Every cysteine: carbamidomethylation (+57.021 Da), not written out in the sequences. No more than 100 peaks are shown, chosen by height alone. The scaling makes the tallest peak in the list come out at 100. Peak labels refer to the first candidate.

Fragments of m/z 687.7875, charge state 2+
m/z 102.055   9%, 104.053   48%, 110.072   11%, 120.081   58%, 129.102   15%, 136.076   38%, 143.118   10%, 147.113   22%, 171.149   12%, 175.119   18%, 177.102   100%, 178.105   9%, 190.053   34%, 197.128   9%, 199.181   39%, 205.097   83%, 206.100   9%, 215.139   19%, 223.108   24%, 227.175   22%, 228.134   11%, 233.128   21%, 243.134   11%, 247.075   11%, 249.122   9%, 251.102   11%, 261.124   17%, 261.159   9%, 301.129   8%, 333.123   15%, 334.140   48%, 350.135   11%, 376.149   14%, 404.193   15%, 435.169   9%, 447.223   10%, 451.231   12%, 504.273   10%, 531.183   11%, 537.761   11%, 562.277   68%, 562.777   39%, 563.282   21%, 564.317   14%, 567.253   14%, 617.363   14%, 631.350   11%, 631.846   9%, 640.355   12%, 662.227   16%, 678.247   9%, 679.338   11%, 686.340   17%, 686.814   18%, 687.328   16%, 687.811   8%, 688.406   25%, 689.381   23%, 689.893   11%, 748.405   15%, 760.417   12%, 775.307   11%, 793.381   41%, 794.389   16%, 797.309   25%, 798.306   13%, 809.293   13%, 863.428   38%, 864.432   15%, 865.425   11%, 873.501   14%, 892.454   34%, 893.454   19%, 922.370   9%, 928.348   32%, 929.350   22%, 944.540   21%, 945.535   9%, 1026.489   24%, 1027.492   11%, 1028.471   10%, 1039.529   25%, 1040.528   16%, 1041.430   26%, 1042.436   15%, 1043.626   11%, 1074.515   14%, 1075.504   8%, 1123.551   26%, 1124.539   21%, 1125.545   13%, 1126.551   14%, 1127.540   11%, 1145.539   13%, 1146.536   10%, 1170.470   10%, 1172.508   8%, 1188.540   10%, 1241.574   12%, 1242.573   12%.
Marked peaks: 404.193 (y3), 567.253 (y4), 797.309 (y6), 928.348 (y7), 1041.430 (y8), 1170.470 (y9), 205.097 (b2), 334.140 (b3), 447.223 (b4), 102.055 (y1-18), 249.122 (y2-18), 177.102 (a2), 531.183 (internal DDYH), 104.053 (immonium M), 110.072 (immonium H), 120.081 (immonium F), 136.076 (immonium Y), 178.105 (a2 isotope), 206.100 (b2 isotope), 798.306 (y6 isotope), 929.350 (y7 isotope), 1042.436 (y8 isotope)
Sequence: GFELMDDYHFT, almost certain
Calculated mass: 1373.5598 Da; Error: +0.5 ppm; Matched intensity: 32%; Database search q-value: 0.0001; Protein's organism: Homo sapiens; Precursor neutral mass: 1373.560 Da; Peptide ends: one end was not made by the enzyme

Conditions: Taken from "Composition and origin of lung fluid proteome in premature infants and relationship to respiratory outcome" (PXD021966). Sampled organism(s): Homo sapiens. Sample details: material: tracheal aspirate; clinical group: intubated premature infant with lung injury. For digestion, trypsin was used. How were the spectra acquired? On Q Exactive, using HCD.